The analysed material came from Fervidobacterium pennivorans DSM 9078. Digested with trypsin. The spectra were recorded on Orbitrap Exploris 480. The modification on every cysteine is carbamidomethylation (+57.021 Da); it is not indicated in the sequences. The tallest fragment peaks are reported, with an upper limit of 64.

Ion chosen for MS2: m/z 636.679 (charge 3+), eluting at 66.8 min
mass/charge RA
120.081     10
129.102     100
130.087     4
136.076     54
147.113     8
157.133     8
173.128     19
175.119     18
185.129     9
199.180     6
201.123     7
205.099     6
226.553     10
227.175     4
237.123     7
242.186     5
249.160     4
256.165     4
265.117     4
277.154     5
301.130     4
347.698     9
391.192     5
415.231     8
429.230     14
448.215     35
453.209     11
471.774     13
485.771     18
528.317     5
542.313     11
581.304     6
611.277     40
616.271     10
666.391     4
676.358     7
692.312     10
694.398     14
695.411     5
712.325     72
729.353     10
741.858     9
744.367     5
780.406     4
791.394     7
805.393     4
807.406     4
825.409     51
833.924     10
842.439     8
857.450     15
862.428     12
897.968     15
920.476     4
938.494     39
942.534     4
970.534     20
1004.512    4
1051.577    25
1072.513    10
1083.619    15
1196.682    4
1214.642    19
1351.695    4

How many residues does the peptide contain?
It has 16 residues.

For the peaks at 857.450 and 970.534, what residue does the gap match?
Gap 113.084: leucine or isoleucine (L/I), residue mass 113.084.

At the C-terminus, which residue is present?
That is arginine (R).

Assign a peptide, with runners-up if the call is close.
IKDSLHYLLLTYGSER
Assignment confidence: 99%

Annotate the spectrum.
136.076 = Imm-Y, 173.128 = int. SL-CO, 175.119 = y1, 199.180 = int. LL-CO, 201.123 = int. SL, 227.175 = int. LL, 237.123 = int. TY-CO, 242.186 = b2, 249.160 = int. YL-CO, 265.117 = int. TY, 277.154 = int. YL, 301.130 = int. HY, 347.698 = b6++, 391.192 = y3, 429.230 = b7++, 448.215 = y4, 453.209 = int. DSLH, 485.771 = b8++, 542.313 = b9++, 611.277 = y5, 676.358 = y11++, 712.325 = y6, 807.406 = y7-H2O, 825.409 = y7, 833.924 = y14++, 857.450 = b7, 897.968 = y15++, 920.476 = y8-H2O, 938.494 = y8, 942.534 = a8, 970.534 = b8, 1051.577 = y9, 1083.619 = b9, 1214.642 = y10, 1351.695 = y11

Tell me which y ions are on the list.
y1, y3, y4, y5, y6, y7, y8, y9, y10, y11, y14 and y15.

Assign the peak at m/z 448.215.
The ion at m/z 448.215 is y4, corresponding to the last 4 residues (GSER), charge 1+.

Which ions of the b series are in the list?
b2, b6, b7, b8 and b9.

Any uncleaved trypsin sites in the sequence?
Missed sites: 1, after K2.